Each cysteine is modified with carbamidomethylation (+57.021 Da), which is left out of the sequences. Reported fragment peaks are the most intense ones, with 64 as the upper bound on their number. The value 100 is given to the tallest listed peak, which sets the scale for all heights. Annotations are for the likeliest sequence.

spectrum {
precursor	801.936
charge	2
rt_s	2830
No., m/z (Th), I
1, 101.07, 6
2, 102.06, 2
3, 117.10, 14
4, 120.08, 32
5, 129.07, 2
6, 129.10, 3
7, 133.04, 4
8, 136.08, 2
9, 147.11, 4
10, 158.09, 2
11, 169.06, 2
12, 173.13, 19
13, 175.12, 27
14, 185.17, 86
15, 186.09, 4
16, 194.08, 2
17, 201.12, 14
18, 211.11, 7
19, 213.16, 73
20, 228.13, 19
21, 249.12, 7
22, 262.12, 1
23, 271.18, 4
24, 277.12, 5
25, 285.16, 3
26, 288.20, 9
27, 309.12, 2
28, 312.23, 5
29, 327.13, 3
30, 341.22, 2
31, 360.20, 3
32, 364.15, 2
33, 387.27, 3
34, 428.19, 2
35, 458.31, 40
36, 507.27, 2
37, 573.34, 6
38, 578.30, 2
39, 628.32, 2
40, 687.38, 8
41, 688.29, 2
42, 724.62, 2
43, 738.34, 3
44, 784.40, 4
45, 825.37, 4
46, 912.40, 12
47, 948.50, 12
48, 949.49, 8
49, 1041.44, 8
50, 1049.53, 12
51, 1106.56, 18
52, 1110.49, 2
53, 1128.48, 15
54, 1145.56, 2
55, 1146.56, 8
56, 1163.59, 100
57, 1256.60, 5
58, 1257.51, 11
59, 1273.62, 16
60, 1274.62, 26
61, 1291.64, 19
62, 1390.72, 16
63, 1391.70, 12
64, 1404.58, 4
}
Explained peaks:
- y(1) +R, 175.12
- y(2) +L, 288.20
- y(3) +V, 387.27
- y(4) +A, 458.31
- y(5) +D, 573.34
- y(6) +N, 687.38
- y(8) +FN, 948.50
- y(9) +T, 1049.53
- y(10) +G, 1106.56
- y(11) +G, 1163.59
- y(12) +Q, 1291.64
- y(13) +V, 1390.72
- b(2) +VI, 213.16
- b(3) +V, 312.23
- b(11), 1145.56
- y(1)-17, 158.09
- y(2)-17, 271.18
- y(7)-17, 784.40
- y(11)-17, 1146.56
- y(12)-18, 1273.62
- y(12)-17, 1274.62
- a(2), 185.17
- QG internal, 186.09
- VQ internal, 228.13
- TF internal, 249.12
- FN internal, 262.12
- VQG internal, 285.16
- IVQ internal, 341.22
- immonium Q, 101.07
- immonium F, 120.08
Candidate sequences: {"VIVQGGTFNNDAVLR": 0.99}
Formula: C70H115N21O22; Calculated monoisotopic mass: 1601.8526 Da; Intensity explained: 75%; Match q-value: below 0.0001; Neutral mass: 1601.857 Da
Looks chimeric with: SIFESESSCAFANR (2+), giving b(2) 201.12, y(3) 360.20, y(4) 507.27, y(5) 578.30, y(6) 738.34, y(8) 912.40, y(9) 1041.44, y(10) 1128.48, y(11) 1257.51, y(12) 1404.58

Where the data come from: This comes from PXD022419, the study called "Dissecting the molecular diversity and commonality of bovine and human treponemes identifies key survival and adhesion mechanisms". The sample: material: cell pellet. Protease for the digest: trypsin. The mass spectrometer was Q Exactive.